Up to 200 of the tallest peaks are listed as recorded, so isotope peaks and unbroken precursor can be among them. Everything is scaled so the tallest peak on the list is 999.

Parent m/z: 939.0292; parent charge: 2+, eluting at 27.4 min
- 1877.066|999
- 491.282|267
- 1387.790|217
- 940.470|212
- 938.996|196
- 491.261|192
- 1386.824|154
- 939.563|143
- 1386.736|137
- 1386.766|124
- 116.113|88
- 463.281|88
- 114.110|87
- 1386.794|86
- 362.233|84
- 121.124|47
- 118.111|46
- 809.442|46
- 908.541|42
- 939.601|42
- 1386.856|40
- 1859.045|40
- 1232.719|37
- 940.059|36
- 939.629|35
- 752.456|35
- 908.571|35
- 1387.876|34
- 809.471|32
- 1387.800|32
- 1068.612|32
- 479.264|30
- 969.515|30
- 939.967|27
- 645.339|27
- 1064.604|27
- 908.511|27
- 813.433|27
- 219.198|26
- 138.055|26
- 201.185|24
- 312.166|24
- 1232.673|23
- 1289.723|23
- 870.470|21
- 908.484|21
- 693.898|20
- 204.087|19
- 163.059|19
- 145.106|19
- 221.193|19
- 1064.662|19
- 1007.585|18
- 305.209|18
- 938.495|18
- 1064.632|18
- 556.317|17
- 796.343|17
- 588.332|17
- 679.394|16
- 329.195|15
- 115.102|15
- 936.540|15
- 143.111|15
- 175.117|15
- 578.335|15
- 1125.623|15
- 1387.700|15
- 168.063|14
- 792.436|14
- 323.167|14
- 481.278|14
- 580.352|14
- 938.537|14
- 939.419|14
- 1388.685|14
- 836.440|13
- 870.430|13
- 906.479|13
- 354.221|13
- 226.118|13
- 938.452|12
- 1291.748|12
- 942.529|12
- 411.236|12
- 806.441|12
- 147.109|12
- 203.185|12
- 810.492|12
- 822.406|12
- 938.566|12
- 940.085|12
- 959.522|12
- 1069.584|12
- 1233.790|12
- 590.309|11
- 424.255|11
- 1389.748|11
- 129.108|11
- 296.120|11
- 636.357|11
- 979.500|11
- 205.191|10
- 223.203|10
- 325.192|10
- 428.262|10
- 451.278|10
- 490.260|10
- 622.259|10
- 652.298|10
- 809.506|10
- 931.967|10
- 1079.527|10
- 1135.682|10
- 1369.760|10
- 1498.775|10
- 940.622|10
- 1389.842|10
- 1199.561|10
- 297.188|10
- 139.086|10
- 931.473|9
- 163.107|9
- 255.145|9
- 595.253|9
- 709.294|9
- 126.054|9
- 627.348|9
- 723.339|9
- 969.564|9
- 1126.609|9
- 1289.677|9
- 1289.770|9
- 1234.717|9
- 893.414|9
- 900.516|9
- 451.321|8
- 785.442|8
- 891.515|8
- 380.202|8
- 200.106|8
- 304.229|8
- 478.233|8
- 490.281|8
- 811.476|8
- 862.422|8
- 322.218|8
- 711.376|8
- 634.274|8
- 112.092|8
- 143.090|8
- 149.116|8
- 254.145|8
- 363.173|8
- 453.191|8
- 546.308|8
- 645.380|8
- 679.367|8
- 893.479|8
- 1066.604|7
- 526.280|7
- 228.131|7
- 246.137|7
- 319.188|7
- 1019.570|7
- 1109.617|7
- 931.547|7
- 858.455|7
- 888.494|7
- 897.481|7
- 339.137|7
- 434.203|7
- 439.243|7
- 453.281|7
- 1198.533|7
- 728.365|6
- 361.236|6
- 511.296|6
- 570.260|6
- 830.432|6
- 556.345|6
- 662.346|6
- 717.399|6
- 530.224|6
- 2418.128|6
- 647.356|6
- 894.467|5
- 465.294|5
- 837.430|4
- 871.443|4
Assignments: 175.117: y1; 329.195: y3; 428.262: y4; 556.317: y6; 752.456: y8; 809.471: y9; 908.541: y10; 1007.585: y11; 1064.632: y12; 1135.682: y13; 1232.719: y14; 1289.723: y15; 645.380: y15^2+; 1386.794: y16; 693.898: y16^2+; 362.233: b1; 491.282: b2; 588.332: b3; 645.339: b4; 813.433: b6; 870.470: b7; 969.515: b8; 1068.612: b9; 1125.623: b10; 255.145: y2-17; 312.166: y3-17; 411.236: y4-17; 792.436: y9-17; 891.515: y10-17; 1369.760: y16-17; 1498.775: y17-17; 627.348: b4-18; 463.281: a2; 1877.066: p; 226.118: int GPA; 424.255: int PAGVV; 479.264: int PGPAGV; 481.278: int PAGVVG; 114.110: reporter; 115.102: reporter; 116.113: reporter; 118.111: reporter
Candidates, best first:
1) [iTRAQ8plex]-GEPGPAGVVGPVGAVGPR: very strong, 99%
Modified residues: an iTRAQ 8-plex tag on the N-terminus
Chemical formula: C76[13C]7H137N24[15N]O24
Explained intensity: 43%
Backbone bonds with an ion: 14 of 17
Protein match: Fibrillar collagen NC1 domain-containing protein (COL1A2, A0ABI7WFR3)
Position in protein: 980-997
Measured neutral mass: 1876.044 Da

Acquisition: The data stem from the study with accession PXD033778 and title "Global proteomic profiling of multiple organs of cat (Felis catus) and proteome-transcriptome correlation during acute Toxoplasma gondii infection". Biological source: Felis catus. For digestion, trypsin was used. MS/MS acquired on TripleTOF 5600.